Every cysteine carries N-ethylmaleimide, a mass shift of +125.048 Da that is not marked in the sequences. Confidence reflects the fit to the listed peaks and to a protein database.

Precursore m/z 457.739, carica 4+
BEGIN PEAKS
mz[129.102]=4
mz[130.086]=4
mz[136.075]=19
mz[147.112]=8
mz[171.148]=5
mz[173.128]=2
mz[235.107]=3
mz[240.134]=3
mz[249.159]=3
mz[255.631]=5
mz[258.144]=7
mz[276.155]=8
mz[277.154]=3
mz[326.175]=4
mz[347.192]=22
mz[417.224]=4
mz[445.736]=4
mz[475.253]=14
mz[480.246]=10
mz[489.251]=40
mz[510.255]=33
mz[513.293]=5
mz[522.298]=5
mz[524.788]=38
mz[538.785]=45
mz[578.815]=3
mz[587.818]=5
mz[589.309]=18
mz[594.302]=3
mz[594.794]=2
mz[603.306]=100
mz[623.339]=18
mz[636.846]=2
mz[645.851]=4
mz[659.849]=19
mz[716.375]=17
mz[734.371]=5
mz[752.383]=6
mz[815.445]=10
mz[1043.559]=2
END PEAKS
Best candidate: RFRFPEGSVELYAEK
Confidence: very strong, 99%
Molecular formula: C84H126N22O24; Monoisotopic mass: 1826.9315 Da; Bond coverage: 9 of 14; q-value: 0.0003
Peak labels:
y1-18 129.10
y1-17 130.09
immonium Y 136.08
y1 147.11
int(YA) 235.11
int(LY-28) 249.16
y4^2 255.63
y2-18 258.14
y2 276.16
int(LY) 277.15
y3 347.19
b6^2 417.22
b7^2 445.74
b8-18^2 480.25
b8^2 489.25
y4 510.26
b9^2 538.79
b10-18^2 594.30
b10-17^2 594.79
b10^2 603.31
y5 623.34
b11^2 659.85
y6-18 734.37
y6 752.38

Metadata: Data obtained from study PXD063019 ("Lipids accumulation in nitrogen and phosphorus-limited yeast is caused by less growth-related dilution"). Organisms in this study: Yarrowia lipolytica and Rhodotorula toruloides. Sample conditions: strain: IFO0880; material: cells; method: label-free data-dependent acquisition, Orbitrap Fusion Lumos. The enzyme used for digestion was trypsin. The fragmentation method was HCD.